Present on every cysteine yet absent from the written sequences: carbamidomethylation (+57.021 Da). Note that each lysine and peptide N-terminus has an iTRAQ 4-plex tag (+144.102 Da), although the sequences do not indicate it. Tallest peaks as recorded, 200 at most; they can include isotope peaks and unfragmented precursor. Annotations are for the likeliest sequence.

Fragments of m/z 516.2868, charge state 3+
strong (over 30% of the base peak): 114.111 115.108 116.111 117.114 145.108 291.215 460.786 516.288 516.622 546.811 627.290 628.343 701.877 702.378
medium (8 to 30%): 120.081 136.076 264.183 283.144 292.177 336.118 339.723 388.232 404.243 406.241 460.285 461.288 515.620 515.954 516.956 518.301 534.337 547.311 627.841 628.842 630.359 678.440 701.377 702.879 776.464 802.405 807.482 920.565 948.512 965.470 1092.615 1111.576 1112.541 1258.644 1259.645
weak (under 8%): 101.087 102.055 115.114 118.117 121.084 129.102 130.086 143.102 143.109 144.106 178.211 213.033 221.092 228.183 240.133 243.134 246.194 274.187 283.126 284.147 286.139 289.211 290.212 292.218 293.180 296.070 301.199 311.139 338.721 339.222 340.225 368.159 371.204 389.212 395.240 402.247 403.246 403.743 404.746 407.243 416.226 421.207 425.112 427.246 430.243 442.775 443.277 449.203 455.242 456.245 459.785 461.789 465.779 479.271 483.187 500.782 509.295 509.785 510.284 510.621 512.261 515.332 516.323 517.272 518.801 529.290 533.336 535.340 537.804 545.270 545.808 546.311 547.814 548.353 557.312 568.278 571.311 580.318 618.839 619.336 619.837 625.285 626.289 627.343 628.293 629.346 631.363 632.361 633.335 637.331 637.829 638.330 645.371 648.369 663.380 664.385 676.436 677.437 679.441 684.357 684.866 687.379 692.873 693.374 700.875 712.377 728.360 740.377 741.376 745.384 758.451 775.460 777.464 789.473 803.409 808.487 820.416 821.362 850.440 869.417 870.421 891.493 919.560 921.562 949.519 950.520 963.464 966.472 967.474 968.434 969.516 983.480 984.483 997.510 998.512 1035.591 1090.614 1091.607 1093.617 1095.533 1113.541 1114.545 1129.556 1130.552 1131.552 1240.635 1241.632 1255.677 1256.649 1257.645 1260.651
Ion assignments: 291.22 [y1], 406.24 [y2], 678.44 [y3], 339.72 [y3^2+], 807.48 [y4], 404.24 [y4^2+], 920.57 [y5], 460.79 [y5^2+], 1035.59 [y6], 518.30 [y6^2+], 1092.62 [y7], 546.81 [y7^2+], 1255.68 [y8], 628.34 [y8^2+], 292.18 [b1], 455.24 [b2], 512.26 [b3], 627.29 [b4], 740.38 [b5], 869.42 [b6], 571.31 [b7^2+], 1256.65 [b8], 274.19 [y1-NH3], 388.23 [y2-H2O], 389.21 [y2-NH3], 789.47 [y4-H2O], 395.24 [y4-H2O^2+], 509.30 [y6-H2O^2+], 509.79 [y6-NH3^2+], 537.80 [y7-H2O^2+], 619.34 [y8-H2O^2+], 264.18 [a1], 427.25 [a2], 712.38 [a5], 516.29 [precursor^3+], 221.09 [int(YG)], 243.13 [int(LE)], 286.14 [int(GDL)], 336.12 [int(YGD)], 402.25 [int(EK)], 449.20 [int(YGDL)], 515.33 [int(LEK)], 517.27 [int(EKD)], 630.36 [int(DLEK)], 102.06 [imm. E], 120.08 [imm. F], 136.08 [imm. Y], 145.11 [intact tag], 114.11 [reporter ion], 115.11 [reporter ion], 115.11 [reporter ion], 116.11 [reporter ion], 117.11 [reporter ion], 118.12 [reporter ion isotope], 121.08 [imm. F isotope], 292.22 [y1 isotope], 293.18 [b1 isotope], 340.23 [y3^2+ isotope], 404.75 [y4^2+ isotope], 407.24 [y2 isotope], 456.25 [b2 isotope], 461.29 [y5^2+ isotope], 461.79 [y5^2+ 2nd isotope], 510.28 [y6-NH3^2+ isotope], 516.62 [precursor^3+ isotope], 516.96 [precursor^3+ 2nd isotope], 518.80 [y6^2+ isotope], 547.31 [y7^2+ isotope], 547.81 [y7^2+ 2nd isotope], 619.84 [y8-H2O^2+ isotope], 628.29 [b4 isotope], 628.84 [y8^2+ isotope], 629.35 [y8^2+ 2nd isotope], 631.36 [int(DLEK) isotope], 632.36 [int(DLEK) 2nd isotope], 679.44 [y3 isotope], 741.38 [b5 isotope], 808.49 [y4 isotope], 870.42 [b6 isotope], 921.56 [y5 isotope], 1093.62 [y7 isotope]
Assignment: FYGDLEKDK (very high)
PTMs: only the fixed ones; Monoisotopic mass: 1545.8404 Da; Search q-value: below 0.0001; Protein match: Calreticulin (Calr, P14211); Protein positions: 56-64; Organism: Mus musculus; Residues whose order the peaks leave open: none

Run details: The origin of the sample is Mus musculus. Conditions of this sample: material: sperm; itraq mix: Cmtm4 knockout and wild type. Digestion: trypsin. The data come from Q Exactive.